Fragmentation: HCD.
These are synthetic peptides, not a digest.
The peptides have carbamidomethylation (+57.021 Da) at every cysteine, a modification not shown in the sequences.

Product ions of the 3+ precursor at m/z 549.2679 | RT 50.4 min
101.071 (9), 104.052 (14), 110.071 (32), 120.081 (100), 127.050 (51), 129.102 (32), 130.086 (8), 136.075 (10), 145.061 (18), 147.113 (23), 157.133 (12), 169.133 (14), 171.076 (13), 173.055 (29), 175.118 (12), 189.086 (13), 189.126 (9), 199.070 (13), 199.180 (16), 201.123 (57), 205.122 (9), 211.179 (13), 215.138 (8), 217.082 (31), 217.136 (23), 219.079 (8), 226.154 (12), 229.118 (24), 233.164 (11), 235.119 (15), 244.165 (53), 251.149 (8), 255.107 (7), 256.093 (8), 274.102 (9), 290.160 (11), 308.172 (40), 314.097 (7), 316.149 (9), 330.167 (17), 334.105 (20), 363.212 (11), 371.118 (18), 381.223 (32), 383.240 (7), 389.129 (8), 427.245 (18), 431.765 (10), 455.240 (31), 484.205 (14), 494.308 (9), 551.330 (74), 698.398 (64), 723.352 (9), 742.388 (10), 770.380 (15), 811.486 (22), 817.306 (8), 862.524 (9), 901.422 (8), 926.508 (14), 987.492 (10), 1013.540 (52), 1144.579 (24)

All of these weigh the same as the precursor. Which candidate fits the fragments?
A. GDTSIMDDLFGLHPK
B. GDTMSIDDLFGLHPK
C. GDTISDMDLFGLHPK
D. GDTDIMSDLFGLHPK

(D)

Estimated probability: 0.99
Fragment matches: 120.081: Imm-F; 551.330: y(5)+; 698.398: y(6)+; 201.123: internal DI-CO; 244.165: y(2)+; 1013.540: y(9)+; 308.172: internal GLH; 110.071: Imm-H; 129.102: y(1)-H2O+; 381.223: y(3)+; 455.240: y(8)-NH3++; 217.082: internal DT; 173.055: b(2)+; 1144.579: y(10)+; 229.118: internal DI; 147.113: y(1)+; 811.486: y(7)+; 334.105: internal MSD; 145.061: a(2)+; 371.118: b(4)-H2O+; 330.167: internal TDI; 235.119: internal HP; 104.052: Imm-M; 484.205: b(5)-H2O+; 926.508: y(8)+; 199.070: internal DT-H2O; 189.086: internal DT-CO; 226.154: y(2)-H2O+; 363.212: y(3)-H2O+; 494.308: y(4)+; 274.102: b(3)+; 316.149: internal SDL; 389.129: b(4)+; 130.086: y(1)-NH3+; 817.306: b(8)-H2O+; 219.079: internal MS; 256.093: b(3)-H2O+; 251.149: internal LH